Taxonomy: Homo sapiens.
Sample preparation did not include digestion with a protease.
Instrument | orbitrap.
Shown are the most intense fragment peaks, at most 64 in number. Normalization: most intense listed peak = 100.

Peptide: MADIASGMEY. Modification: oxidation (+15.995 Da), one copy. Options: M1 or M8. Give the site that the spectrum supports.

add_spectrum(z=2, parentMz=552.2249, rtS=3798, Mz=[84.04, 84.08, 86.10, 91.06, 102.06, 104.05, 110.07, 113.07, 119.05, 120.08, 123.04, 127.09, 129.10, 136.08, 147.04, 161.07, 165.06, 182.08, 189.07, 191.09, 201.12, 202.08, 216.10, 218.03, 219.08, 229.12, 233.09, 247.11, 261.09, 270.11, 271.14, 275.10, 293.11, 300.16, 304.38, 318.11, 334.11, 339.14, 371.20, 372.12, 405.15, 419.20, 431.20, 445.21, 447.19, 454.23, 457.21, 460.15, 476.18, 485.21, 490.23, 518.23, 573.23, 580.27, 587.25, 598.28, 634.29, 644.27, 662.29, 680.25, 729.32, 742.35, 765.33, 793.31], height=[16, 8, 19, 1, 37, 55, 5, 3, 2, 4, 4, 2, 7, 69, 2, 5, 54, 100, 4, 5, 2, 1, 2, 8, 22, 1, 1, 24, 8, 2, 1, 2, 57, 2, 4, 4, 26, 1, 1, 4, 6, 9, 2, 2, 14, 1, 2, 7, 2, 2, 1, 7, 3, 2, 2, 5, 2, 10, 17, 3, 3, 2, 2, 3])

The assignment to M1 agrees with b2 at 219.08, b3 at 334.11 and b7 at 662.29, while the assignment to M8 does not. The modification lies on M1, hence M[+15.9949]ADIASGMEY.

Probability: 99%
Explained peaks:
y1 182.08
Imm-Y 136.08
y2-H2O 293.11
Imm-M 104.05
Imm-E 102.06
b3 334.11
b2 219.08
Imm-L/I 86.10
b7 662.29
Imm-E-H2O 84.04
b4 447.19
b7-H2O 644.27
a4 419.20
int(ME) 261.09
b5 518.23
int(SGME) 405.15
a2 191.09
int(GM-CO) 161.07
b7-CH4SO 598.28
int(GM) 189.07
int(GME) 318.11
b8-CH4SO 729.32
int(ADI) 300.16
b6-H2O 587.25
int(DI-CO) 201.12
a7 634.29
int(ASG) 216.10
b3-CH4SO 270.11
int(ADIA) 371.20
b5-CH4SO 454.23
int(ME-CO) 233.09
int(DI) 229.12